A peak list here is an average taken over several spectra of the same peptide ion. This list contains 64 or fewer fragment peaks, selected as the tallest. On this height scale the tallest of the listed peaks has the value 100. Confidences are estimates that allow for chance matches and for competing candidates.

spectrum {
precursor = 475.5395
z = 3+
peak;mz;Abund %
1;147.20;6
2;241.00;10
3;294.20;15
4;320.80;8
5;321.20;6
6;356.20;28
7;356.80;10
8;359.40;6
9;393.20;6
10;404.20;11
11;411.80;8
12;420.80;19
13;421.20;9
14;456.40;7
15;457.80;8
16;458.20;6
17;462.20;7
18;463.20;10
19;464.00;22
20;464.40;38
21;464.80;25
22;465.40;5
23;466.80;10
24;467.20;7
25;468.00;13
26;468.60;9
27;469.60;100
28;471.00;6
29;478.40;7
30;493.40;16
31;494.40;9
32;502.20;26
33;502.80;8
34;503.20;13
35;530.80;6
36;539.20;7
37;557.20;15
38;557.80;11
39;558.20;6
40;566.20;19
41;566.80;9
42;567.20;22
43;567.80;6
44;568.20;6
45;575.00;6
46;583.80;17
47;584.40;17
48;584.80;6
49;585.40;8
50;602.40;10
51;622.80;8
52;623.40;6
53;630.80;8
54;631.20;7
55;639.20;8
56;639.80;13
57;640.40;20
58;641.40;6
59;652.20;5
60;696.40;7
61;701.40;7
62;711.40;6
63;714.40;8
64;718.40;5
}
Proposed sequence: EEYYEAM(ox)QAFK (very strong)
Calculated mass: 1423.5966 Da | Cleavages seen: 9 of 10 | Residues the ladder does not order: none
Fragment ions: 469.60 -> precursor-H2O^3; 356.20 -> y6^2; 502.20 -> y8^2; 567.20 -> b4-H2O; 640.40 -> y5; 566.20 -> b9^2; 420.80 -> y7^2; 583.80 -> y9^2; 493.40 -> y4; 294.20 -> y2; 404.20 -> b3-H2O; 466.80 -> b7^2; 320.80 -> y5^2; 714.40 -> b5; 147.20 -> y1; 641.40 -> y5+i; 711.40 -> y6; 530.80 -> b8^2

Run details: The sample was obtained from Danio rerio. Fragmentation: CID. The fragment scans are low resolution (about ±0.5 m/z).